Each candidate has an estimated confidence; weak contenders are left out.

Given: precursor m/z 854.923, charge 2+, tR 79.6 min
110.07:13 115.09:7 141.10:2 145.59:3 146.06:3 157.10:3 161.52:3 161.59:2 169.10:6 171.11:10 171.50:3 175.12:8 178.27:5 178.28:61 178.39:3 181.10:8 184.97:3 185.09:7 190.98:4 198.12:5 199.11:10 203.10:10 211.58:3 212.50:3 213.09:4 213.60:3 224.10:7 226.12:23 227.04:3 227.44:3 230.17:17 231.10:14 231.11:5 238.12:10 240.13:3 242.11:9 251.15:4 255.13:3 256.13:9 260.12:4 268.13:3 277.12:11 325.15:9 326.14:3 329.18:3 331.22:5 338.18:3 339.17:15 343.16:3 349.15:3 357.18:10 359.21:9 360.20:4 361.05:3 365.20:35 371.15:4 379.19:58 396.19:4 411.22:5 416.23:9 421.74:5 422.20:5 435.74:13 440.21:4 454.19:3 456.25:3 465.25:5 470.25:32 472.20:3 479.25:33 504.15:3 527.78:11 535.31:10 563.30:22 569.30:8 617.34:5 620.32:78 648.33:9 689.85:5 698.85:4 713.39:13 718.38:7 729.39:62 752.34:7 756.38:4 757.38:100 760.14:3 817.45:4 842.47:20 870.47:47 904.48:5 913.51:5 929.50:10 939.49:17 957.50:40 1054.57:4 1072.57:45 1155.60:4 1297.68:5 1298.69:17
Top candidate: (+229.16)-EGFGHLSPTGTTEF
Estimated confidence: almost certain, 99%
Modified residues: a TMT 6/10/11-plex tag on the N-terminus | Monoisotopic mass: 1707.8307 Da | Observed mass: 1707.831 Da | Specificity: one end was not made by the enzyme | Stretches of unproven order: G10-F14
Assigned peaks: [(110.07, "imm(H)"), (230.17, "cleaved tag"), (238.12, "int. PTG-H2O"), (242.11, "int. TGT-H2O"), (256.13, "int. PTG"), (260.12, "int. TGT"), (277.12, "y2-H2O+"), (331.22, "a1+"), (338.18, "int. HLS"), (343.16, "int. SPTG"), (357.18, "int. PTGT"), (359.21, "b1+"), (416.23, "b2+"), (470.25, "b7-H2O++"), (479.25, "b7++"), (527.78, "b8++"), (535.31, "a3+"), (563.30, "b3+"), (569.30, "b9-H2O++"), (620.32, "b4+"), (648.33, "b11-H2O++"), (698.85, "b12-H2O++"), (729.39, "a5+"), (752.34, "y7+"), (757.38, "b5+"), (842.47, "a6+"), (870.47, "b6+"), (929.50, "a7+"), (939.49, "b7-H2O+"), (957.50, "b7+"), (1155.60, "b9+")]

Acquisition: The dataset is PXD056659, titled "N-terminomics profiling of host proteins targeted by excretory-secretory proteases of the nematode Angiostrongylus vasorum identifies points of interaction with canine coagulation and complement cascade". Species listed for the study: Canis lupus familiaris and Angiostrongylus vasorum. Experimental condition: material: plasma (citrate); health: healthy; tmt channels: Angiostrongylus vasorum ESP-treated and PBS control, 5 dogs each; extract: post-polymer N-terminal peptides (TAILS). For digestion, trypsin was used. Acquisition details: instrument Orbitrap Fusion Lumos, fragmentation HCD.